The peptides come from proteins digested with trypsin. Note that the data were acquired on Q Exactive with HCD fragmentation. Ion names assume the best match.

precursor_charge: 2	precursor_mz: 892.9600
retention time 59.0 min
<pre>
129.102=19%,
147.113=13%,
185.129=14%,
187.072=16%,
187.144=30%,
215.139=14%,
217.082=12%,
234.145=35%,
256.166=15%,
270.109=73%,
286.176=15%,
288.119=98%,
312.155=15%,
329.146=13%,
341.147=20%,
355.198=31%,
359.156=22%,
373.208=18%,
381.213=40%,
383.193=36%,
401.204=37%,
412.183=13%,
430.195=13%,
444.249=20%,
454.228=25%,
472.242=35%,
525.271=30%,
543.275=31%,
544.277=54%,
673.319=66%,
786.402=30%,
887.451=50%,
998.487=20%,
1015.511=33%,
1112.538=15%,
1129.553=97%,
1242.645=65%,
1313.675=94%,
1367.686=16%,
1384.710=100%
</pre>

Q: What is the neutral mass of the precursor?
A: With 1.00728 as the proton mass, (m/z − 1.00728) × 2 = 1783.905 Da.

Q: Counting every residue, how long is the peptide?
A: It has 16 residues.

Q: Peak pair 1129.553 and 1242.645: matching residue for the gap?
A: A gap of 113.092 fits leucine or isoleucine (L/I), residue mass 113.084.

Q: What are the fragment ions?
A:
m/z 147.113: y1
m/z 234.145: y2
m/z 381.213: y3
m/z 544.277: y4
m/z 673.319: y5
m/z 786.402: y6
m/z 887.451: y7
m/z 1015.511: y8
m/z 1129.553: y9
m/z 1242.645: y10
m/z 1313.675: y11
m/z 1384.710: y12
m/z 187.072: b2
m/z 288.119: b3
m/z 401.204: b4
m/z 472.242: b5
m/z 543.275: b6
m/z 129.102: y1-H2O
m/z 998.487: y8-NH3
m/z 1367.686: y12-NH3
m/z 270.109: b3-H2O
m/z 383.193: b4-H2O
m/z 454.228: b5-H2O
m/z 525.271: b6-H2O
m/z 373.208: a4
m/z 444.249: a5
m/z 185.129: int IA
m/z 187.144: int TI-CO
m/z 215.139: int TI
m/z 217.082: int DT
m/z 256.166: int IAA
m/z 286.176: int TIA

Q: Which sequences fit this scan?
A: ADTIAALNQTIEYFSK, high, 99%

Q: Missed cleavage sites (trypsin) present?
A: No site was missed.

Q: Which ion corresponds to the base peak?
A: Identity of m/z 1384.710: y12 - the last 12 residues (AALNQTIEYFSK), charge 1+.